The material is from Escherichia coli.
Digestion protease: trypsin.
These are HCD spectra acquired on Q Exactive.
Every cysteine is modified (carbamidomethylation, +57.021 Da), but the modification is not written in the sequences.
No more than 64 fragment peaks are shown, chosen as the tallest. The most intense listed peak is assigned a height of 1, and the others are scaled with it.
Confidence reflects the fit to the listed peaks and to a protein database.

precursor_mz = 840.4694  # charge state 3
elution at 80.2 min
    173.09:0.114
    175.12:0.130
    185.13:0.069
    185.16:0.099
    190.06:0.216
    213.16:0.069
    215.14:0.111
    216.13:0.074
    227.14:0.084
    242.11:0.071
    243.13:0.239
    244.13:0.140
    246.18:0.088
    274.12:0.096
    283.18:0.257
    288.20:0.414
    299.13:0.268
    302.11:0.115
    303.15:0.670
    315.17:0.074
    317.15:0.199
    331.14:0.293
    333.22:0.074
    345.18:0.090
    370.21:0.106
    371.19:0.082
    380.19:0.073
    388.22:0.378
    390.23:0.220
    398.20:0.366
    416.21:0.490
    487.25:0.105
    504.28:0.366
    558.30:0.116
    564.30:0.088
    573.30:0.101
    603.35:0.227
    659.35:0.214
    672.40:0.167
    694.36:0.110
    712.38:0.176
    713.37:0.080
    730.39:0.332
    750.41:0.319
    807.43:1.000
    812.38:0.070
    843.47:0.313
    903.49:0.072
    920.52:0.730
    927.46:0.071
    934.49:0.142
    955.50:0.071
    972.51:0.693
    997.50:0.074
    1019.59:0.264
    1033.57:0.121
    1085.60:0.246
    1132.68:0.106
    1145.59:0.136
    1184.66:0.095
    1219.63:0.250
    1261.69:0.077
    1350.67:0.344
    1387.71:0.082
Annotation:
* 173.09 = b2
* 185.13 = int(AI)
* 185.16 = int(LV-CO)
* 213.16 = int(LV)
* 215.14 = int(IE-CO)
* 242.11 = b3-H2O
* 243.13 = int(IE)
* 244.13 = y5-NH3++
* 246.18 = y2
* 283.18 = int(PGK)
* 299.13 = b4-H2O
* 317.15 = b4
* 333.22 = y3
* 345.18 = int(TSGV)
* 388.22 = a5
* 390.23 = y4
* 398.20 = b5-H2O
* 416.21 = b5
* 487.25 = b10++
* 504.28 = y5
* 558.30 = int(PGKFQ)
* 564.30 = b12-H2O++
* 573.30 = b12++
* 603.35 = y6
* 659.35 = int(PGKFQT)
* 694.36 = b14++
* 750.41 = y7
* 807.43 = y8
* 903.49 = y9-NH3
* 920.52 = y9
* 955.50 = b10-H2O
* 1019.59 = y10
* 1132.68 = y11
* 1145.59 = b12
* 1387.71 = b14
ID: ATSGVPGKFQTAIELVIGFVNGSVK [almost certain]
Molecular formula: C115H187N29O34
Monoisotopic mass: 2518.3795 Da
Mass error: +2.7 ppm
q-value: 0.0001
Source protein: ATP synthase subunit a (atpB, P0AB99)
Position in protein: 67-91
Measured neutral mass: 2518.386 Da